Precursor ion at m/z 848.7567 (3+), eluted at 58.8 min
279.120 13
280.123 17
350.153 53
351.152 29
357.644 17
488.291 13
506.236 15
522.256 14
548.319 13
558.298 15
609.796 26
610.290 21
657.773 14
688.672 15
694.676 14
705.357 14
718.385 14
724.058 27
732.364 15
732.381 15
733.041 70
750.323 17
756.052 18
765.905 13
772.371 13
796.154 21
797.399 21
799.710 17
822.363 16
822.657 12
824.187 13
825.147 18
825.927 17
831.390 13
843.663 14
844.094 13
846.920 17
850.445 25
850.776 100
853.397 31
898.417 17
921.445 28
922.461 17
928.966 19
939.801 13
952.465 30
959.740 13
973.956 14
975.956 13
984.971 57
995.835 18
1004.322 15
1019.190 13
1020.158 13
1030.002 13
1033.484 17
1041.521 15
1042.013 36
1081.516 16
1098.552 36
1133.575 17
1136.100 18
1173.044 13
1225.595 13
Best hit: FMALLQTHDVVAHEVYSDEALR
How sure: very likely, 90%
Other contenders: -
Chemical formula: C113H174N30O35S | Explained intensity: 27% | Bonds covered: 9 of 21 | Protein match: Peripheral plasma membrane protein CASK (CASK, O14936) | Residues: 437-458 | Organism: Homo sapiens | Observed mass: 2543.248 Da | Stretches of unproven order: F1-M2, Q6-A12, Y16-D18, E19-R22
Peak identities:
279.120 13 b2
280.123 17 none
350.153 53 b3
351.152 29 none
357.644 17 none
488.291 13 y4
506.236 15 none
522.256 14 none
548.319 13 none
558.298 15 none
609.796 26 y10^2
610.290 21 none
657.773 14 none
688.672 15 none
694.676 14 none
705.357 14 none
718.385 14 none
724.058 27 none
732.364 15 none
732.381 15 b13^2
733.041 70 none
750.323 17 none
756.052 18 y20^3
765.905 13 none
772.371 13 none
796.154 21 none
797.399 21 none
799.710 17 none
822.363 16 none
822.657 12 none
824.187 13 none
825.147 18 none
825.927 17 none
831.390 13 none
843.663 14 none
844.094 13 none
846.920 17 none
850.445 25 none
850.776 100 none
853.397 31 y7
898.417 17 none
921.445 28 none
922.461 17 none
928.966 19 none
939.801 13 none
952.465 30 y8
959.740 13 none
973.956 14 none
975.956 13 y17-18^2
984.971 57 y17^2
995.835 18 none
1004.322 15 none
1019.190 13 none
1020.158 13 none
1030.002 13 none
1033.484 17 none
1041.521 15 y18^2
1042.013 36 y18^2 isotope
1081.516 16 y9
1098.552 36 none
1133.575 17 y20^2
1136.100 18 none
1173.044 13 none
1225.595 13 none

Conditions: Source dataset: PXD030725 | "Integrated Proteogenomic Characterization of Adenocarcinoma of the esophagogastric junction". The sample material stems from Homo sapiens. Recorded for this sample: material: esophagogastric junction tissue. Proteins were subjected to digestion with trypsin. Acquisition instrument: autoflex.